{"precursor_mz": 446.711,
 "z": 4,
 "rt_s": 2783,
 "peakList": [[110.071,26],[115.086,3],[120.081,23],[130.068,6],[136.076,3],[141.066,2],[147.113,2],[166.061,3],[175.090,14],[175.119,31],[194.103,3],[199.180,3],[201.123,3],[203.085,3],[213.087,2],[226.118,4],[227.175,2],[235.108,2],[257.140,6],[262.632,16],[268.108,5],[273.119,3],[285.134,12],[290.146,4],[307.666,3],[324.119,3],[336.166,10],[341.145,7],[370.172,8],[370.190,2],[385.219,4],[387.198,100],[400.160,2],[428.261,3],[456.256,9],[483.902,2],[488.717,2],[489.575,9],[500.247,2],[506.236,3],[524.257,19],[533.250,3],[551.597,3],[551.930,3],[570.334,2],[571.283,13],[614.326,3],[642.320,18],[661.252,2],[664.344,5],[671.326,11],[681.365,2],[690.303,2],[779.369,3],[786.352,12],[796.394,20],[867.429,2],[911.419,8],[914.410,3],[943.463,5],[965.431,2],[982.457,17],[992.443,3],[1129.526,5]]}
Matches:
* MADIRDAPQDFHPDR (confident, 99%)
Elemental formula: C75H114N24O25S | Share of listed intensity explained: 68% | From protein: Filamin-A (FLNA, P21333) | Observed mass: 1782.815 Da | Order not shown by the fragments: I4-A7
Ion assignments: 110.071 imm(H) | 120.081 imm(F) | 175.090 a2 | 175.119 y1 | 194.103 y3²⁺ | 203.085 b2 | 213.087 int. PD | 226.118 int. PQ | 257.140 int. FH-CO | 262.632 y4²⁺ | 273.119 y2-NH3 | 285.134 int. FH | 290.146 y2 | 336.166 y5²⁺ | 341.145 int. PQD | 370.172 y3-NH3 | 385.219 int. DIR | 387.198 y3 | 400.160 int. DFH | 456.256 int. ADIR | 489.575 y12³⁺ | 500.247 int. DIRD | 506.236 y8²⁺ | 524.257 y4 | 551.597 y14³⁺ | 551.930 y14³⁺ 13C | 671.326 y5 | 786.352 y6 | 914.410 y7

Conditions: The origin of the sample is Homo sapiens. Recorded for this sample: clinical group: histologically normal; time: adult; material: gallbladder; extract: basic reversed-phase peptide fractionation; method: basic reversed-phase fractionation, LTQ Orbitrap Elite; fraction: 24. Fragmentation technique: HCD.